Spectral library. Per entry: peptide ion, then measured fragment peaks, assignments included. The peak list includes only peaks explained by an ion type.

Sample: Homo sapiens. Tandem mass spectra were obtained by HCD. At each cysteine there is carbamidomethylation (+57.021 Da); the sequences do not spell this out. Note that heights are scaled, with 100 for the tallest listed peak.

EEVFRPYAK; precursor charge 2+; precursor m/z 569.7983
120.08 20 immonium F
129.10 75 y1-H2O
130.09 52 y1-NH3
136.08 29 immonium Y
147.11 52 y1
200.14 7 y2-H2O
201.12 7 y2-NH3
218.15 28 y2
231.10 76 a2
233.13 13 PY-CO internal
241.08 34 b2-H2O
259.09 66 b2
261.12 11 PY internal
304.18 12 FR internal
332.16 9 PYA internal
340.15 13 b3-H2O
358.16 8 b3
381.21 9 y3
403.24 12 VFR internal
440.75 19 y7 2+
478.26 35 y4
496.27 10 y8-H2O 2+
505.28 11 y8 2+
560.79 46 parent-H2O 2+
617.34 10 y5-NH3
634.37 24 y5
643.32 33 b5-H2O
661.33 15 b5
764.41 18 y6-NH3
781.43 98 y6
880.50 100 y7
893.45 23 a7
903.43 18 b7-H2O
921.44 12 b7
964.49 31 a8
974.47 19 b8-H2O
992.48 19 b8
1009.55 22 y8
Estimated confidence: secure

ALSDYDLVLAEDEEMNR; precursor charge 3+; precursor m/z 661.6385
136.08 73 immonium Y
157.13 100 a2
158.09 14 y1-NH3
173.13 20 LS-CO internal
175.12 36 y1
185.13 39 b2
185.17 17 LV-CO internal
201.12 16 LS internal
213.16 12 LV internal
229.12 18 DL internal
241.08 9 EE-H2O internal
259.09 11 EE internal
272.14 9 y2-NH3
279.10 10 DY internal
289.16 18 y2
316.11 11 AED internal
328.19 10 DLV internal
366.13 9 SDY internal
387.19 12 b4
392.18 9 YDL internal
394.12 9 DYD internal
420.20 27 y3
481.16 38 SDYD internal
549.24 42 y4
637.28 9 a6
647.26 12 b6-H2O
665.28 29 b6
678.29 53 y5
760.34 10 b7-H2O
778.36 16 b7
793.31 69 y6
877.43 9 b8
904.34 20 y7-H2O
922.36 53 y7
993.39 66 y8
1089.44 10 y9-NH3
1106.48 50 y9
Estimated confidence: secure

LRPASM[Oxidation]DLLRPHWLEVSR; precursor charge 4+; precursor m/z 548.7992
110.07 8 immonium H
159.09 69 immonium W
175.12 7 y1
253.16 26 b2-NH3
262.15 9 y2
270.19 14 b2
324.14 11 HW internal
361.22 13 y3
386.70 7 y6-NH3 2+
469.27 11 y11 3+
472.25 6 y4-H2O
490.26 74 y4
530.61 7 b13 3+
532.80 25 parent-CH4SO 4+
533.05 28 parent-CH4SO 4+ 13C
603.34 57 y5
646.87 46 y10 2+
702.38 100 b12 2+
760.91 22 y12 2+
787.36 10 b7
Estimated confidence: secure

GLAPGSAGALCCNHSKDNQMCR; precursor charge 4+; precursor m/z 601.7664
101.07 9 immonium Q
110.07 31 immonium H
127.09 20 PG-CO internal
129.07 9 AG internal
131.08 11 SA-CO internal
133.04 23 immonium C(cam)
141.10 10 AP-CO internal
143.12 100 a2
145.06 5 GS internal
155.08 39 PG internal
158.09 5 y1-NH3
159.08 8 SA internal
169.10 5 AP internal
171.11 61 b2
175.12 27 y1
198.09 12 GSA-H2O internal
200.10 8 AGA internal
216.10 10 GSA internal
224.10 16 PGS-H2O internal
226.12 6 APG internal
242.11 23 PGS internal
242.15 14 b3
287.14 5 SAGA internal
313.15 7 APGS internal
335.15 11 y2
441.21 10 PGSAGA internal
466.19 18 y3
537.21 5 y12 3+
588.26 8 y9 2+
594.25 8 y4
645.28 6 y10 2+
708.29 36 y5
716.78 7 y11-NH3 2+
725.29 14 y11 2+
796.80 17 y12-NH3 2+
805.31 35 y12 2+
823.31 21 y6
853.34 8 y13-NH3 2+
861.85 21 y13 2+
897.37 8 y14 2+
917.36 9 y15-NH3 2+
925.88 26 y15 2+
951.41 13 y7
961.40 9 y16 2+
1033.43 8 y18 2+
1038.45 27 y8
1175.50 9 y9
Estimated confidence: secure